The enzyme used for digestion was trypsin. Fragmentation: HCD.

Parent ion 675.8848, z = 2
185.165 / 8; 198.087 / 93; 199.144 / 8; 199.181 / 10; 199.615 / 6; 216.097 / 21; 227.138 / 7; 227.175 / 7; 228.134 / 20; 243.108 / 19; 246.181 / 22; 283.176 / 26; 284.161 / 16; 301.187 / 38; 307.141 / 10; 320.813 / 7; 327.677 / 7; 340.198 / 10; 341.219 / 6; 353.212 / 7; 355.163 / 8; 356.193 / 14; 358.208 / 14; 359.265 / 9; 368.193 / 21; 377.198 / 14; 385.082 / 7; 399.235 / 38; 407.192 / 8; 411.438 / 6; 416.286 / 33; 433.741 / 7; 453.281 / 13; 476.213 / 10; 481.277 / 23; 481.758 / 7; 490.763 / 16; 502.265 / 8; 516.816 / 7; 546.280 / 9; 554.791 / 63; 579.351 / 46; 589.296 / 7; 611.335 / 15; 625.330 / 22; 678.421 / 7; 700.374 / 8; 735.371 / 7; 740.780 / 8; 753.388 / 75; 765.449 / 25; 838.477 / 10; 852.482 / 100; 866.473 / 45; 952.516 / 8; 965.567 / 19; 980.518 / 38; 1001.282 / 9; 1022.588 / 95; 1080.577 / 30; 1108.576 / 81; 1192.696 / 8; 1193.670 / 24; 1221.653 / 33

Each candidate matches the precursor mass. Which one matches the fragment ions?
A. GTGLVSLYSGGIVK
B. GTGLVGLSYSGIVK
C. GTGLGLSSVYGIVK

Answer: C
Matched ions (b and y): 6 for A, 6 for B and 11 for C.

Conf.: 0.99
Fragment ions: 246.181 y2+ +VK; 359.265 y3+ +I; 416.286 y4+ +G; 579.351 y5+ +Y; 678.421 y6+ +V; 765.449 y7+ +S; 852.482 y8+ +S; 965.567 y9+ +L; 1022.588 y10+ +G; 1192.696 y12+ +GL; 216.097 b3+ +GTG; 198.087 b3-H2O+; 368.193 b5-H2O+; 481.277 b6-H2O+; 228.134 GLG internal; 341.219 GLGL internal; 407.192 SVYG internal